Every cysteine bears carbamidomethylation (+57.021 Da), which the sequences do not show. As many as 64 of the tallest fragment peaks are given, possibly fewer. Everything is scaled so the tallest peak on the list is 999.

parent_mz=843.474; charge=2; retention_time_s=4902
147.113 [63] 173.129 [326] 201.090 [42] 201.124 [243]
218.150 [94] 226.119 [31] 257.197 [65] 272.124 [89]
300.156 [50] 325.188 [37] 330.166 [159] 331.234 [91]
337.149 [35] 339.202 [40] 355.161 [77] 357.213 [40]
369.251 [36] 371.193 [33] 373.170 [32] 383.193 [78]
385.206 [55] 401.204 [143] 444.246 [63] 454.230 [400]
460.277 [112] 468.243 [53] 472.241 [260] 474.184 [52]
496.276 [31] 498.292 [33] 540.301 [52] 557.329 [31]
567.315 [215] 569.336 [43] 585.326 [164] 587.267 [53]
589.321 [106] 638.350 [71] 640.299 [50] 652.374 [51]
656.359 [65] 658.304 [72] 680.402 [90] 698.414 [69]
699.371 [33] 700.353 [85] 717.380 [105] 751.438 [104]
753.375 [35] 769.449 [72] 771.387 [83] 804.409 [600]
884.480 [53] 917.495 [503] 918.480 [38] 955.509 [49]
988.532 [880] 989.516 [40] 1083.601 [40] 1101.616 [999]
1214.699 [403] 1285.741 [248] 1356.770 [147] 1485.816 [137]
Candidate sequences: {"TVEAAILALSQEELAK": 0.99}
Elemental formula: C74H128N18O26; Theoretical neutral mass: 1684.9247 Da; Matched intensity: 85%; Backbone bonds with an ion: 14 of 15; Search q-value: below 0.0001; From protein: glycine--tRNA ligase (SMACR_08842, A0A8S8ZGD1); Protein's organism: Sordaria macrospora; Measured neutral mass: 1684.933 Da
Peak labels: y1 147.113; y2 218.150; y3 331.234; y4 460.277; y5 589.321; y6 717.380; y7 804.409; y8 917.495; y9 988.532; y10 1101.616; y11 1214.699; y12 1285.741; y13 1356.770; y14 1485.816; b2 201.124; b3 330.166; b4 401.204; b5 472.241; b6 585.326; b7 698.414; b8 769.449; y6-H2O 699.371; y6-NH3 700.353; y10-H2O 1083.601; b4-H2O 383.193; b5-H2O 454.230; b6-H2O 567.315; b7-H2O 680.402; b8-H2O 751.438; a2 173.129; a5 444.246; a6 557.329; internal-EAA 272.124; internal-VEA 300.156; internal-AAIL 369.251; internal-VEAA 371.193; internal-EAAI 385.206; internal-SQEE 474.184

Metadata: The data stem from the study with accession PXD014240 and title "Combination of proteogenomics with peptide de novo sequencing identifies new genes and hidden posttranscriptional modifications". The biological material was derived from Sordaria macrospora. The peptides result from digestion with trypsin.